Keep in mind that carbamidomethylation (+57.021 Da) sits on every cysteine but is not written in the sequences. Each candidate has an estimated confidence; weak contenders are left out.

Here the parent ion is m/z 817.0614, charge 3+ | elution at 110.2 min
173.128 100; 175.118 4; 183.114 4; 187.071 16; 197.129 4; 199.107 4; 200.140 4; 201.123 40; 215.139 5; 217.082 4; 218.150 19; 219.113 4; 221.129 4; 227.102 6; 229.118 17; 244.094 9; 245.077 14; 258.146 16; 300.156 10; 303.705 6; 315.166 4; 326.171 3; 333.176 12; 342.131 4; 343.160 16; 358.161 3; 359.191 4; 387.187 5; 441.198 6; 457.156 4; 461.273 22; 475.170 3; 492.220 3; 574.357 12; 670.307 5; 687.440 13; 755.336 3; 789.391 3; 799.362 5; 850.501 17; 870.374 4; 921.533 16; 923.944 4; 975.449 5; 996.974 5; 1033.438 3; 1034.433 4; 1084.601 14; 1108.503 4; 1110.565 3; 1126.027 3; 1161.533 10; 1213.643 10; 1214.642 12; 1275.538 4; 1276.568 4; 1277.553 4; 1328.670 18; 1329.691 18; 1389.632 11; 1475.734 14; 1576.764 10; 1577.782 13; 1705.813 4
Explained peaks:
y2 +AK 218.150
y3 +D 333.176
y4 +K 461.273
y5 +I 574.357
y6 +L 687.440
y7 +Y 850.501
y8 +A 921.533
y9 +Y 1084.601
y10 +E 1213.643
y11 +D 1328.670
y12 +F 1475.734
y13 +T 1576.764
y14 +E 1705.813
y16²⁺ +DE 975.449
b2 +SL 201.123
b3 +G 258.146
b4 +E 387.187
y2-H2O 200.140
y3-H2O 315.166
b2-H2O 183.114
a2 173.128
a4 359.191
int. GE 187.071
int. DE-CO 217.082
int. LD 229.118
int. DE 245.077
int. LGE 300.156
int. ELD 358.161
y10 iso1 1214.642
Top hit: SLGELDEETFDEYAYLIKDAK 0.99
Mods: none
Elemental formula: C110H165N23O40
Theoretical neutral mass: 2448.1584 Da
Share of listed intensity explained: 69%
Bond coverage: 17 of 20
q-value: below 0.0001
From protein: Galactokinase (galK, P96993)
Residues: 246-266
Neutral mass: 2448.162 Da
Order not fixed by the main ion series: S1-L2, D6-E7, A20-K21

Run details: Sampled organism(s): Streptococcus mutans serotype C. Bligh and Dyer protein extraction, trypsin/Lys-C digestion, nanoLC on C18 with a 260 min gradient, Q Exactive HF Orbitrap, label-free, data-dependent acquisition. Recorded for this sample: material: cytoplasmic membrane; medium: Terleckyj defined medium; genotype: srtA deletion. The digest was prepared with trypsin. Instrument used: Q Exactive HF.